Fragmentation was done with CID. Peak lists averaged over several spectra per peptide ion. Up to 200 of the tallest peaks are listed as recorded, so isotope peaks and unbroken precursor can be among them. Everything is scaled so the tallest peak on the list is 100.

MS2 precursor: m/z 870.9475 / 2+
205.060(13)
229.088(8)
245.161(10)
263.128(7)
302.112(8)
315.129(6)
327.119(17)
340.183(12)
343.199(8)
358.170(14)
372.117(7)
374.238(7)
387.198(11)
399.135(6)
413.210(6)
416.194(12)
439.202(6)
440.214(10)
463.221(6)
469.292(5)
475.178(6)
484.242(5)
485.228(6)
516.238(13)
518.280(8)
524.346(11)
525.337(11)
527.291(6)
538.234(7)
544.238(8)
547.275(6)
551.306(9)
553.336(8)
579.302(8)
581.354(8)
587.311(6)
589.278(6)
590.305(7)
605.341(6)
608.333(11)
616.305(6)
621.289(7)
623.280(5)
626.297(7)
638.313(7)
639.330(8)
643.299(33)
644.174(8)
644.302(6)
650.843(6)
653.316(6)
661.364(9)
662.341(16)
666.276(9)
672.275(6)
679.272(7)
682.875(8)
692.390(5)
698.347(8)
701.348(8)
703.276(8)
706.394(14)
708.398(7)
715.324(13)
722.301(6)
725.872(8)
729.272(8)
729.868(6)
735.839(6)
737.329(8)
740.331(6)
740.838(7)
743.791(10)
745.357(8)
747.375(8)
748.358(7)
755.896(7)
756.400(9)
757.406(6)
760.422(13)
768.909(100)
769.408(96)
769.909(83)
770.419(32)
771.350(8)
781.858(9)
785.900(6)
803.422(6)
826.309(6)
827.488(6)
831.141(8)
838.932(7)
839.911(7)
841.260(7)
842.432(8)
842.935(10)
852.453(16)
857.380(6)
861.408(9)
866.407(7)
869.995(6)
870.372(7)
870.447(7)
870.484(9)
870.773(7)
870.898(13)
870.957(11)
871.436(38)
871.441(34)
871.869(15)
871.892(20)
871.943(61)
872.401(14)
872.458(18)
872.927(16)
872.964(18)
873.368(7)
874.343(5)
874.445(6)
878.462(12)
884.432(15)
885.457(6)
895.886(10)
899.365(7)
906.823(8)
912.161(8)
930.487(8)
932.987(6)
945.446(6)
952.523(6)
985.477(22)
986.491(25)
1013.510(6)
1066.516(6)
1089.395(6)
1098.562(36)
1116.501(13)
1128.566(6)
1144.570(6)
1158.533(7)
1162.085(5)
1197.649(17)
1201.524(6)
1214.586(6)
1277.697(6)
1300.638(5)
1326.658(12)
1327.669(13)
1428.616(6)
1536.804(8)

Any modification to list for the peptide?
Yes, list oxidation on M2.

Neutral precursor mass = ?
Neutral mass = 2 × (m/z − 1.00728) = 1739.880 Da.

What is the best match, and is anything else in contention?
GM[Oxidation]PLEVITEFFSVGAK
Probability: 99%
Alternatives: none found

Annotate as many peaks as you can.
205.060 b2+, 302.112 b3+, 340.183 PLE internal, 358.170 M[Oxidation]PL internal, 374.238 y4+, 484.242 y9-H2O++, 516.238 a5+, 544.238 b5+, 579.302 b6-CH4SO+, 590.305 y11-H2O++, 608.333 y6+, 643.299 b6+, 644.302 b6+ iso1, 692.390 b7-CH4SO+, 756.400 b7+, 757.406 b7+ iso1, 760.422 y14-NH3++, 768.909 y14++, 769.408 y14++ iso1, 769.909 y14++ iso2, 770.419 y14++ iso3, 838.932 precursor-CH4SO++, 842.432 y15++, 842.935 y15++ iso1, 866.407 y8-H2O+, 884.432 y8+, 985.477 y9+, 986.491 b9+, 1098.562 y10+, 1197.649 y11+, 1326.658 y12+, 1327.669 y12+ iso1, 1536.804 y14+

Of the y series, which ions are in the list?
y4, y6, y8, y9, y10, y11, y12, y14 and y15.

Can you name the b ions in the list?
b2, b3, b5, b6, b7 and b9.

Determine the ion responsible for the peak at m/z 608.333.
The peak at m/z 608.333 is assigned to y6+, which represents the last 6 residues (FSVGAK), charge 1+.